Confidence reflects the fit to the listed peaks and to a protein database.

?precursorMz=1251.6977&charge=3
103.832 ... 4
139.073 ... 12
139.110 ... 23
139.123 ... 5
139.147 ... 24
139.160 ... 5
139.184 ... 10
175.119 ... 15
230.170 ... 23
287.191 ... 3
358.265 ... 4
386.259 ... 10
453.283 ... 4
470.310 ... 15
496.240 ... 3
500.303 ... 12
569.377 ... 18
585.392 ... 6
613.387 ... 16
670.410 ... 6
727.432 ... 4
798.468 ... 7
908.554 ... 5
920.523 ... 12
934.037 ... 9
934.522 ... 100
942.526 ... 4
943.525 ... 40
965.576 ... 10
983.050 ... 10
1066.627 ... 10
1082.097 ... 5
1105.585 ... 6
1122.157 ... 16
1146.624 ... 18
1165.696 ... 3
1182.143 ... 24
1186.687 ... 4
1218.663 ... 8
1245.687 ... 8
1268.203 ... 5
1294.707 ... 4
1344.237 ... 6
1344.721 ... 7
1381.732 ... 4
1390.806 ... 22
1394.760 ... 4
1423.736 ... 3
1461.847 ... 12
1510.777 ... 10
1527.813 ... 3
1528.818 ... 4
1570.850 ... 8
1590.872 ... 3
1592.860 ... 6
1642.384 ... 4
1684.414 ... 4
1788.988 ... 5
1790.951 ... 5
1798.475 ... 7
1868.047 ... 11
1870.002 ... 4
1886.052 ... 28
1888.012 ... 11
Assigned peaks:
ion	m/z
b14^2	934.52
y18^2	943.53
y18	1886.05
b19^2	1182.14
intact tag	230.17
y13	1390.81
b18^2	1146.62
y5	569.38
y19^2	1122.16
b4	613.39
y4	470.31
y1	175.12
y14	1461.85
b3	500.30
b14	1868.05
b2	386.26
b13	1510.78
y10	1066.63
y9	965.58
b15^2	983.05
precursor-18^3	1245.69
y28^2	1570.85
b11	1218.66
b7	798.47
b5	670.41
a4	585.39
b10	1105.59
b27^2	1592.86
b22^2	1344.24
y17	1788.99
y21^2	1268.20
b17^2	1082.10
y8	908.55
y20^2	1186.69
b12	1381.73
a2	358.27
b9	942.53
b21^2	1294.71
y4-17	453.28
b6	727.43
b23^2	1394.76
b28^2	1642.38
y30^2	1684.41
internal PPTEA	496.24
b1	287.19
y11	1165.70
y15	1590.87
Matches:
- [+229.1629]-GVNIGGAGSYIYEK[+229.1629]PPTEAPQVTGPIEVPVVR | 99%
Monoisotopic mass: 3752.0555 Da
Bond coverage: 24 of 31
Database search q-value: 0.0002
Observed mass: 3752.071 Da
Residues the ladder does not order: G8-S9, P16-T17, P20-Q21, P25-E27, P29-V31

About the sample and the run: This one is from Rattus norvegicus. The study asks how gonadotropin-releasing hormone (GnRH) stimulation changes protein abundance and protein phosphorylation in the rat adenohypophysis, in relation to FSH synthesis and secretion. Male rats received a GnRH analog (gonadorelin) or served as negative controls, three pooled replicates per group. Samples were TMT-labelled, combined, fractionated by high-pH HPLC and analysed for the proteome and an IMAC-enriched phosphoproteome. The sample: material: adenohypophysis; multiplexed conditions: negative control and GnRH (gonadorelin) treated. The protease here was trypsin. Acquired on Q Exactive HF with HCD.